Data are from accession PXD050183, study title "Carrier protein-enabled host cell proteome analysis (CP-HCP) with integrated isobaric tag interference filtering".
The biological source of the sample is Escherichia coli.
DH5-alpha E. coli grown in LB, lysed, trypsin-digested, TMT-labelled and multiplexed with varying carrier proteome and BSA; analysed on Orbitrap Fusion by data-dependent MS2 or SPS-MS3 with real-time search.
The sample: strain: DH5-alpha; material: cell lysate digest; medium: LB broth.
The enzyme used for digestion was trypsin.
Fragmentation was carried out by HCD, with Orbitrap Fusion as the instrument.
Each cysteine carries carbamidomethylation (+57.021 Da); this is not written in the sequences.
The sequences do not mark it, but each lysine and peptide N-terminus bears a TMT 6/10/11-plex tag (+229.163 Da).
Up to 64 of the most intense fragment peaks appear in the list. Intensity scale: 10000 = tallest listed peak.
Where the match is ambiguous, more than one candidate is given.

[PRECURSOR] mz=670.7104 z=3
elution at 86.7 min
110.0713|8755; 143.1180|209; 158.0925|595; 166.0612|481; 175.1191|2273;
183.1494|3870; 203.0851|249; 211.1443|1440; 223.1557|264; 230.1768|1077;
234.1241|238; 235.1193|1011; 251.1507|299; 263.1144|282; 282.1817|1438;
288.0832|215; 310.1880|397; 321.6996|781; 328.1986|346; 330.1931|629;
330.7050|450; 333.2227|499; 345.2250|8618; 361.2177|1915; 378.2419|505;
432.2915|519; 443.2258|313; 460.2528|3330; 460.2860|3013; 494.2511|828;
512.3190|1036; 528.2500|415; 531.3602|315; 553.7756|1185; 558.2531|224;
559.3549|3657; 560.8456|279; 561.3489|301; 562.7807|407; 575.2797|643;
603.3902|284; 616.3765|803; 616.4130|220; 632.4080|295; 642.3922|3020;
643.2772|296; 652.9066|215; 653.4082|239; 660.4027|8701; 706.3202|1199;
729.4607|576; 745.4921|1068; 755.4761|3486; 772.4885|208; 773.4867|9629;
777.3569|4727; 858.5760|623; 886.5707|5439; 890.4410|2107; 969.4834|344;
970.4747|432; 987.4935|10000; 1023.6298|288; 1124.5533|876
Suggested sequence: MVVTLIHPIAMDDGLR (0.99)
Modifications: only the fixed ones
Share of listed intensity explained: 92%
Bond coverage: 14 of 15
Source protein: Elongation factor Tu (tufA, P0A6N3)
Residues: 359-374
Species: Escherichia coli
Measured neutral mass: 2009.109 Da
Order not shown by the fragments: G14-L15
Fragment assignments: 175.12 [y1] | 345.23 [y3] | 460.25 [y4] | 575.28 [y5] | 706.32 [y6] | 777.36 [y7] | 890.44 [y8] | 987.49 [y9] | 494.25 [y9^2] | 1124.55 [y10] | 562.78 [y10^2] | 361.22 [b1] | 460.29 [b2] | 559.35 [b3] | 660.40 [b4] | 773.49 [b5] | 886.57 [b6] | 1023.63 [b7] | 512.32 [b7^2] | 560.85 [b8^2] | 652.91 [b10^2] | 158.09 [y1-NH3] | 328.20 [y3-NH3] | 443.23 [y4-NH3] | 558.25 [y5-NH3] | 969.48 [y9-H2O] | 970.47 [y9-NH3] | 553.78 [y10-H2O^2] | 642.39 [b4-H2O] | 755.48 [b5-H2O] | 432.29 [a2] | 531.36 [a3] | 858.58 [a6] | 183.15 [PI-CO internal] | 203.09 [AM internal] | 211.14 [PI internal] | 223.16 [IH-CO internal] | 235.12 [HP internal] | 251.15 [IH internal] | 282.18 [PIA internal] | 288.08 [DDG internal] | 528.25 [PIAMD internal] | 643.28 [PIAMDD internal] | 110.07 [imm. H] | 561.35 [b8^2 isotope] | 653.41 [b10^2 isotope]